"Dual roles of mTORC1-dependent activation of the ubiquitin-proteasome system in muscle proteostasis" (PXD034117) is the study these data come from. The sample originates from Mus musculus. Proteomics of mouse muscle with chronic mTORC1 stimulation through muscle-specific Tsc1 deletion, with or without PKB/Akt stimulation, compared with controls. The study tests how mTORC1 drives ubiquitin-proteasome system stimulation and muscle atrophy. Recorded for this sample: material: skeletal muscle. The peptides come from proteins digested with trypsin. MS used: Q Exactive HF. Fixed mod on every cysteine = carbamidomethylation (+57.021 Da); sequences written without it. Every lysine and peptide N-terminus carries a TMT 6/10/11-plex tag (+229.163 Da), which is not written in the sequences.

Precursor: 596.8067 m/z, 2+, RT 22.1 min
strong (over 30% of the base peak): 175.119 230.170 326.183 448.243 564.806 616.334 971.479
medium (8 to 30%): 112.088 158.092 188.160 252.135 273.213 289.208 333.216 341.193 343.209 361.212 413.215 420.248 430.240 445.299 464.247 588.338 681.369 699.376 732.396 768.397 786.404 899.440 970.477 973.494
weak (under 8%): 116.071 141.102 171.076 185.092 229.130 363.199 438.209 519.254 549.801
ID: MSPAM(ox)SPAR
Posterior probability: 0.99
PTMs: oxidation on M5
Cleavages seen: 6 of 8
Protein: Titin (Ttn, A2ASS6)
Location: 1419-1427
Order not shown by the fragments: P3-A4, P7-A8
Annotation:
112.088  imm(R-NH3)
158.092  y1-NH3
175.119  y1
229.130  y2-NH3
230.170  cleaved tag
326.183  y3-NH3
333.216  a1
343.209  y3
361.212  b1
413.215  y4-NH3
420.248  a2
430.240  y4
448.243  b2
564.806  parent-CH4SO²⁺
588.338  a4
616.334  b4
681.369  y7-CH4SO
768.397  y8-CH4SO
786.404  b6-CH4SO